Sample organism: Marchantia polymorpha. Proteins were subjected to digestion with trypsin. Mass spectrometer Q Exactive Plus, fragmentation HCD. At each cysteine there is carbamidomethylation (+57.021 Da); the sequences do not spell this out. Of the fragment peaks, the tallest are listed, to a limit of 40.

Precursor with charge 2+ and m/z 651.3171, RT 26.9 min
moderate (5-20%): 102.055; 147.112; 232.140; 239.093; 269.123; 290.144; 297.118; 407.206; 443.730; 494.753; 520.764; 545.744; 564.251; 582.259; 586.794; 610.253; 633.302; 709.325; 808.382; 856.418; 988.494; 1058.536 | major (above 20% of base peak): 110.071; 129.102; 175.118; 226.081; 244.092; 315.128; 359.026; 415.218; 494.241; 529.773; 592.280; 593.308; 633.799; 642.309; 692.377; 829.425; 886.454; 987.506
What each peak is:
precursor-H2O 2+ 642.309
y5 593.308
y6 692.377
y8 886.454
y4 494.241
y1 175.118
y9 987.506
y10 2+ 529.773
y7 829.425
b2 244.092
imm(H) 110.071
y7 2+ 415.218
b2-H2O 226.081
b3 315.128
y8 2+ 443.730
y10 1058.536
y11 2+ 586.794
b6 610.253
a6 582.259
b3-H2O 297.118
b11 2+ 564.251
a1 102.055
b7 709.325
b8 808.382
y10-H2O 2+ 520.764
y3 407.206
Likeliest peptide: ENATGHVVSTMR
ID confidence: 99%
Formula: C52H88N18O19S; Monoisotopic mass: 1300.6194 Da; Precursor mass error: +0.2 ppm; Bonds covered: 10 of 11; Neutral mass: 1300.620 Da; Order not fixed by the main ion series: T10-M11